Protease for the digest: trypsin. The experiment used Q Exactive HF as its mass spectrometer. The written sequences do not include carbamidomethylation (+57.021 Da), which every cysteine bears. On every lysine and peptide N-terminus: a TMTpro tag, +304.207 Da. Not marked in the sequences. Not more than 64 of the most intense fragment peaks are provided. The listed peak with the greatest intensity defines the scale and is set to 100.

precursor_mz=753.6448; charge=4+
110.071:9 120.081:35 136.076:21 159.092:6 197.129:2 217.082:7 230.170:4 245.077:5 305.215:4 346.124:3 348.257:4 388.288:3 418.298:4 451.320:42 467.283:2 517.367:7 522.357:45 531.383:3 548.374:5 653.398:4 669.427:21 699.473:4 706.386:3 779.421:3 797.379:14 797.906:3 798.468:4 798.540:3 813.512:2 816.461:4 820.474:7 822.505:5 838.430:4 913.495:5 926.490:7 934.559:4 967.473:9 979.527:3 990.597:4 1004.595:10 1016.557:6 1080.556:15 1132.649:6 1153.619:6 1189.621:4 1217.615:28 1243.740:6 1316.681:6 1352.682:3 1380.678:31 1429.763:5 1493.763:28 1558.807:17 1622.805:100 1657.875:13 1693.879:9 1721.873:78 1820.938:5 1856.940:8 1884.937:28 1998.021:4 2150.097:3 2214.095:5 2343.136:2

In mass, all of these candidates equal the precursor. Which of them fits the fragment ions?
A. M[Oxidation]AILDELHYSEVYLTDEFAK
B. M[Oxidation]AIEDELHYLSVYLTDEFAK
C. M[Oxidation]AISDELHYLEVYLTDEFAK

Answer C: M[Oxidation]AISDELHYLEVYLTDEFAK. Matched b and y fragment ions: 12 for A, 11 for B and 17 for C.

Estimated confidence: 0.99
Peaks accounted for: imm(H) at 110.071, imm(F) at 120.081, imm(Y) at 136.076, int(TD) at 217.082, int(DE) at 245.077, intact tag at 305.215, int(TDE) at 346.124, y1+ at 451.320, y2+ at 522.357, y3+ at 669.427, y4+ at 798.468, b5+ at 838.430, y5+ at 913.495, b6+ at 967.473, b7-CH4SO+ at 1016.557, b7+ at 1080.556, b8-CH4SO+ at 1153.619, a8+ at 1189.621, b8+ at 1217.615, b9-CH4SO+ at 1316.681, a9+ at 1352.682, b9+ at 1380.678, b10-CH4SO+ at 1429.763, b10+ at 1493.763, b11-CH4SO+ at 1558.807, b11+ at 1622.805, b12-CH4SO+ at 1657.875, a12+ at 1693.879, b12+ at 1721.873, b13-CH4SO+ at 1820.938, a13+ at 1856.940, b13+ at 1884.937, b14+ at 1998.021, b16-CH4SO+ at 2150.097, b16+ at 2214.095, b17+ at 2343.136